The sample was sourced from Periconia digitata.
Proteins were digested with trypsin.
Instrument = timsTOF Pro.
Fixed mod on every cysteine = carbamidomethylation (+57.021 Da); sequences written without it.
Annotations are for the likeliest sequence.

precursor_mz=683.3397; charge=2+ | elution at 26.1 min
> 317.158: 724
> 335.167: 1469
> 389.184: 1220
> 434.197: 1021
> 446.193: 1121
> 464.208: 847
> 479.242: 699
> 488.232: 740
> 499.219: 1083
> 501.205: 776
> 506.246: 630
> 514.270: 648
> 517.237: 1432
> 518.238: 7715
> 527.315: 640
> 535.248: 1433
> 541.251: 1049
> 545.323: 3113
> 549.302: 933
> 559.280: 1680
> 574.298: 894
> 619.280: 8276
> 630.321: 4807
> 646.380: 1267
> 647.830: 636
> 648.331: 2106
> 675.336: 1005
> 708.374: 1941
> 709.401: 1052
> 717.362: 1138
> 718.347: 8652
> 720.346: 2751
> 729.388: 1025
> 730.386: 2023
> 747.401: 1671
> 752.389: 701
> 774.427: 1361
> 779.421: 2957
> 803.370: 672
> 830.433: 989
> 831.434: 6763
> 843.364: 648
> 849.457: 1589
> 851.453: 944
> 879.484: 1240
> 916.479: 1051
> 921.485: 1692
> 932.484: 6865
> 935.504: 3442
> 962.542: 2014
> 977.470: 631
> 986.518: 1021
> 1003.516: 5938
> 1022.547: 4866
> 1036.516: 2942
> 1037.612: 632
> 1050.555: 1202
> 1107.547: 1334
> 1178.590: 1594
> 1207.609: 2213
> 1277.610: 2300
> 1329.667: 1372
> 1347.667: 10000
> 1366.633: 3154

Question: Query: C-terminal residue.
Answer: Lysine, symbol K.

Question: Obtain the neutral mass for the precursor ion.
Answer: Taking the proton mass 1.00728 off the m/z and then multiplying by 2 gives 1364.665 Da.

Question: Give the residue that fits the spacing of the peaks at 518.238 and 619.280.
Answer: Measured gap 101.042 versus residue mass 101.048: a match to threonine (T).

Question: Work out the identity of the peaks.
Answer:
* 518.238 = y4
* 619.280 = y5 +T
* 718.347 = y6 +V
* 831.434 = y7 +L
* 932.484 = y8 +T
* 1003.516 = y9 +A
* 1207.609 = y11 +GF
* 647.830 = y12 2+ +S
* 434.197 = b5
* 535.248 = b6 +T
* 648.331 = b7 +L
* 747.401 = b8 +V
* 501.205 = y4-NH3
* 1277.610 = y12-NH3
* 517.237 = b6-H2O
* 630.321 = b7-H2O
* 729.388 = b8-H2O
* 830.433 = b9-H2O

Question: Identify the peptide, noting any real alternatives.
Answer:
  ASGFATLVTPCNK (99%)

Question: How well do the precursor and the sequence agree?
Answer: The m/z should be 683.3452 in theory, so the error is -8.0 ppm.

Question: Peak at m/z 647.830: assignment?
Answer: The signal at m/z 647.830 is annotated y12 2+: the last 12 residues (SGFATLVTPCNK), charge 2+.